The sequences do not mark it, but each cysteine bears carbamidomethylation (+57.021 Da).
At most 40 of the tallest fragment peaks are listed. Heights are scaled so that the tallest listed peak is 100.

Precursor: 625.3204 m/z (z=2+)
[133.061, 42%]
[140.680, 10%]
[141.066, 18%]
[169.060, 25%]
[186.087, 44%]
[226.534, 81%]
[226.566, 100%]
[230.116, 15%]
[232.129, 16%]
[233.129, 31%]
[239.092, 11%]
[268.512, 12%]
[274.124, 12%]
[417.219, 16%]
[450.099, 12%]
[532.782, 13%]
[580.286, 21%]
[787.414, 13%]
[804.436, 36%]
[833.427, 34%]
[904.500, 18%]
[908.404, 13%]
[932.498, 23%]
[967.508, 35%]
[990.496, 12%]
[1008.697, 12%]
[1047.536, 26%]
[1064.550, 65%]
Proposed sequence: ANPYYRPGVVN, very high, 99%
Mods: none
Chemical formula: C57H84N16O16
Error: +0.9 ppm
Matched intensity: 44%
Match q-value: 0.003
Ions assigned:
y1+: 133.061
b2-NH3+: 169.060
b2+: 186.087
y2+: 232.129
y9++: 532.782
PYYR internal: 580.286
y7-NH3+: 787.414
y7+: 804.436
y8+: 967.508
y9-NH3+: 1047.536
y9+: 1064.550

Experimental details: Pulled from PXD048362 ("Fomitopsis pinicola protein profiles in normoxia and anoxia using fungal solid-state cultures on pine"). The sample was prepared from Fomitopsis pinicola. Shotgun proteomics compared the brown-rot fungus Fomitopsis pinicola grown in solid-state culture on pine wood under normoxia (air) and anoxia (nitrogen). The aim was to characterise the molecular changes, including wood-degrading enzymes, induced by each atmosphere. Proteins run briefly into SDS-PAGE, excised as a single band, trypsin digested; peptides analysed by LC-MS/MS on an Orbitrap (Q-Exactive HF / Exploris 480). Protein cleavage by trypsin. Recorded on Orbitrap Exploris 480.